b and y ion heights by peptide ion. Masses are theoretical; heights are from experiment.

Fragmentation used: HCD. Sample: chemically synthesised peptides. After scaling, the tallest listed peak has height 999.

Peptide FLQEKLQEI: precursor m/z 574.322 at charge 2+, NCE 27
132.10 173 "y1+"; 261.16 409 "b2+"; 389.22 145 "b3+"; 444.25 137 "y7++";
444.25 137 "b7++"; 500.79 80 "y8++"; 502.29 21 "y4+"; 508.77 61 "b8++";
518.26 79 "b4+"; 630.38 155 "y5+"; 646.36 45 "b5+"; 759.42 463 "y6+";
759.44 463 "b6+"; 887.48 999 "y7+"; 887.50 999 "b7+"; 1000.57 112 "y8+";
1016.54 143 "b8+"

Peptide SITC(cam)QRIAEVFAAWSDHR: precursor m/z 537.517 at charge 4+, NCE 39
175.12 377 "y1+"; 201.12 283 "b2+"; 312.18 999 "y2+"; 350.66 89 "y5++";
427.20 45 "y3+"; 430.21 222 "y11+++"; 465.74 92 "b8++"; 514.24 337 "y4+";
700.32 312 "y5+"; 771.35 337 "y6+"; 842.39 336 "y7+"; 930.48 71 "b8+";
989.46 125 "y8+"; 1059.53 41 "b9+"

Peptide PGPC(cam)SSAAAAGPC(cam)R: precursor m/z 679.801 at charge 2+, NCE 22
155.08 24 "b2+"; 175.12 36 "y1+"; 412.16 56 "b4+"; 432.20 38 "y3+";
489.22 266 "y4+"; 499.20 48 "b5+"; 560.26 171 "y5+"; 602.76 999 "y12++";
631.27 385 "y13++"; 657.27 54 "b7+"; 702.34 176 "y7+"; 728.30 57 "b8+";
773.37 162 "y8+"; 799.34 138 "b9+"; 860.40 144 "y9+"; 870.38 175 "b10+";
947.44 172 "y10+"; 1107.47 95 "y11+"

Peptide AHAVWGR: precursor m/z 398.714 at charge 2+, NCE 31
175.12 140 "y1+"; 209.10 648 "b2+"; 232.14 33 "y2+"; 280.14 143 "b3+";
363.20 346 "y6++"; 379.21 11 "b4+"; 418.22 127 "y3+"; 517.29 316 "y4+";
588.33 999 "y5+"; 725.38 21 "y6+"

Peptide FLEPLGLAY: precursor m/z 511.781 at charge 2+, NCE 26
182.08 999 "y1+"; 253.12 526 "y2+"; 261.16 89 "b2+"; 390.20 82 "b3+";
487.26 78 "b4+"; 633.36 135 "y6+"; 657.36 220 "b6+"; 770.44 404 "b7+";
841.48 249 "b8+"

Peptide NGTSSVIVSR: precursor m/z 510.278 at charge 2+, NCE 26
172.07 176 "b2+"; 175.12 77 "y1+"; 262.15 163 "y2+"; 273.12 185 "b3+";
287.19 11 "y5++"; 360.15 24 "b4+"; 361.22 233 "y3+"; 374.22 9 "y7++";
424.75 23 "y8++"; 447.18 14 "b5+"; 453.26 22 "y9++"; 474.30 555 "y4+";
546.25 15 "b6+"; 573.37 283 "y5+"; 659.34 16 "b7+"; 660.40 427 "y6+";
747.44 999 "y7+"; 848.48 245 "y8+"; 905.51 88 "y9+"

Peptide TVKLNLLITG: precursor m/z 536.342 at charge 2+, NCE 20
177.09 999 "y2+"; 201.12 87 "b2+"; 290.17 187 "y3+"; 329.22 32 "b3+";
335.22 16 "b6++"; 391.76 283 "b7++"; 403.26 37 "y4+"; 448.30 386 "b8++";
498.83 513 "b9++"; 516.34 11 "y5+"; 556.35 26 "b5+"; 630.38 4 "y6+";
669.43 156 "b6+"; 743.47 10 "y7+"; 782.51 554 "b7+"; 871.56 103 "y8+";
895.60 770 "b8+"; 970.63 2 "y9+"

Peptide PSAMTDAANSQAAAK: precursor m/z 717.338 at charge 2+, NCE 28
147.11 191 "y1+"; 185.09 357 "b2+"; 218.15 258 "y2+"; 256.13 770 "b3+";
289.19 141 "y3+"; 360.22 148 "y4+"; 387.17 441 "b4+"; 488.22 162 "b5+";
488.28 78 "y5+"; 575.31 130 "y6+"; 603.24 325 "b6+"; 625.30 120 "y13++";
674.28 175 "b7+"; 689.36 362 "y7+"; 745.32 119 "b8+"; 760.39 461 "y8+";
831.43 548 "y9+"; 946.46 745 "y10+"; 1047.51 999 "y11+"; 1178.55 441 "y12+";
1249.58 379 "y13+"; 1336.62 299 "y14+"

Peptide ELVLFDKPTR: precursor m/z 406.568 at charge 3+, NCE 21
175.12 5 "y1+"; 187.11 11 "y3++"; 243.13 19 "b2+"; 251.16 33 "y4++";
276.17 4 "y2+"; 308.67 88 "y5++"; 342.20 3 "b3+"; 373.22 100 "y3+";
382.21 678 "y6++"; 438.75 999 "y7++"; 488.28 491 "y8++"; 501.31 36 "y4+";
544.83 23 "y9++"; 616.34 57 "y5+"; 763.41 36 "y6+"; 876.49 2 "y7+"

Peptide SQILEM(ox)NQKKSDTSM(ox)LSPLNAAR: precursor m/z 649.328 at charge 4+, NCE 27
175.12 14 "y1+"; 216.10 446 "b2+"; 246.16 8 "y2+"; 317.19 15 "y3+";
321.19 250 "y6++"; 329.18 125 "b3+"; 364.71 52 "y7++"; 431.24 93 "y4+";
442.27 25 "b4+"; 494.77 4 "y9++"; 544.32 64 "y5+"; 571.31 14 "b5+";
585.27 55 "b15+++"; 622.97 26 "b16+++"; 641.37 999 "y6+"; 646.32 43 "y12++";
651.98 117 "b17+++"; 675.33 6 "y18+++"; 684.33 11 "b18+++"; 709.85 6 "b12++";
718.34 41 "b6+"; 718.35 41 "y19+++"; 728.40 145 "y7+"; 756.04 148 "y20+++";
760.37 9 "b13++"; 793.74 253 "y21+++"; 803.89 21 "b14++"; 836.42 14 "y22+++";
841.49 41 "y8+"; 877.41 120 "b15++"; 933.95 56 "b16++"; 960.45 10 "b8+";
977.47 33 "b17++"

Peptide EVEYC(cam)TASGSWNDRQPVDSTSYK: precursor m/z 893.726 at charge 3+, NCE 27
147.11 31 "y1+"; 229.12 272 "b2+"; 310.18 27 "y2+"; 358.16 272 "b3+";
397.21 55 "y3+"; 498.26 26 "y4+"; 521.22 73 "b4+"; 585.29 198 "y5+";
590.80 32 "y10++"; 681.25 36 "b5+"; 700.31 82 "y6+"; 705.34 61 "y12++";
798.38 109 "y13++"; 799.38 30 "y7+"; 841.89 111 "y14++"; 870.40 464 "y15++";
896.44 108 "y8+"; 913.92 877 "y16++"; 949.44 651 "y17++"; 999.96 989 "y18++";
1079.98 999 "y19++"; 1161.51 615 "y20++"; 1180.60 62 "y10+"; 1226.03 539 "y21++"

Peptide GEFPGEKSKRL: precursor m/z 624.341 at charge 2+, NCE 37
187.07 284 "b2+"; 334.14 135 "b3+"; 409.25 91 "y7++"; 457.77 983 "y8++";
503.33 179 "y4+"; 531.31 262 "y9++"; 631.42 181 "y5+"; 817.49 369 "y7+";
914.54 999 "y8+"

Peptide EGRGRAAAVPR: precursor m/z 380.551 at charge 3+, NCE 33
175.12 739 "y1+"; 272.17 999 "y2+"; 371.24 281 "y3+"; 385.21 295 "b8++";
399.24 334 "y8++"; 434.74 353 "b9++"; 442.28 754 "y4+"; 513.31 257 "y5+";
584.35 288 "y6+"